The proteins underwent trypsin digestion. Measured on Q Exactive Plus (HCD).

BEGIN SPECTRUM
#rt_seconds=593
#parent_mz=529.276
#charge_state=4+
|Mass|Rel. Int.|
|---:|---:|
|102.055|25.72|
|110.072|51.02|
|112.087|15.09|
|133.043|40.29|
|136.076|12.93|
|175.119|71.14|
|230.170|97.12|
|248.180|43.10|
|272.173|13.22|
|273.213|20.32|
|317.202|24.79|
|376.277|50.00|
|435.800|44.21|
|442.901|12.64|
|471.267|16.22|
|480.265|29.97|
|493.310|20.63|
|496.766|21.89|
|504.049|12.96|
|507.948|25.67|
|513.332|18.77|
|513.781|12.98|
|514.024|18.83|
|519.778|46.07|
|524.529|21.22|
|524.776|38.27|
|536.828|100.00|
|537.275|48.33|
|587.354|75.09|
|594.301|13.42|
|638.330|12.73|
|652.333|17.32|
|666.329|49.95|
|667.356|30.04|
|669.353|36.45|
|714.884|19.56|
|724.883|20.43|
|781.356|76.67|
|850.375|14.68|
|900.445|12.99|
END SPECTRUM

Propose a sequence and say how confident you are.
{"(+229.16)-SYGEDC(+57.02)TSDK(+229.16)HK(+229.16)": "99%"}

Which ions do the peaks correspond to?
immonium E	102.055
immonium H	110.072
immonium C(cam)	133.043
immonium Y	136.076
cleaved tag	230.170
b1	317.202
y1	376.277
y3(2+)	435.800
b2	480.265
y4(2+)	493.310
y2	513.332
precursor-H2O(4+)	524.776
y5(2+)	536.828
y6(2+)	587.354
a4	638.330
b4	666.329
y8(2+)	724.883
b5	781.356

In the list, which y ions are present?
y1, y2, y3, y4, y5, y6 and y8.

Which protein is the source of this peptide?
Midasin (MDN1, A0A8V0XG49), residues 4571 to 4582.

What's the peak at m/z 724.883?
m/z 724.883 represents y8(2+), namely the last 8 residues (DCTSDKHK), charge 2+.